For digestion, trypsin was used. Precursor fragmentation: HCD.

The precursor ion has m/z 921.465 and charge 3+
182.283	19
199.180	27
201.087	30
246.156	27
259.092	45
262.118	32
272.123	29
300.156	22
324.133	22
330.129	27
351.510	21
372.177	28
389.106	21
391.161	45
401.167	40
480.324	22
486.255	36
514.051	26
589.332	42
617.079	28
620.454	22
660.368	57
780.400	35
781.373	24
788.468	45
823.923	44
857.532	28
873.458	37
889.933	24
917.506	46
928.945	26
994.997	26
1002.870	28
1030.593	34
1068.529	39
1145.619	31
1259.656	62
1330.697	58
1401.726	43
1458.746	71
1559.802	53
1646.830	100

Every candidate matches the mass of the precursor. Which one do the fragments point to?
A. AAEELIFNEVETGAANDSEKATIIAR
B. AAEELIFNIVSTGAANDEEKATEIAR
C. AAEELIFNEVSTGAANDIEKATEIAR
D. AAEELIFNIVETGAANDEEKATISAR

It's C: AAEELIFNEVSTGAANDIEKATEIAR.

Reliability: 99%
Peak annotations: 201.09 -> internal AE, 246.16 -> y2, 259.09 -> internal EE, 262.12 -> internal FN, 272.12 -> b3, 330.13 -> internal AEE, 372.18 -> internal EEL, 391.16 -> internal FNE, 401.17 -> b4, 486.26 -> internal DIEK, 589.33 -> y5, 660.37 -> y6, 780.40 -> y15 2+, 788.47 -> y7, 823.92 -> y16 2+, 873.46 -> y17 2+, 917.51 -> y8, 995.00 -> y19 2+, 1030.59 -> y9, 1068.53 -> y20 2+, 1145.62 -> y10, 1259.66 -> y11, 1330.70 -> y12, 1401.73 -> y13, 1458.75 -> y14, 1559.80 -> y15, 1646.83 -> y16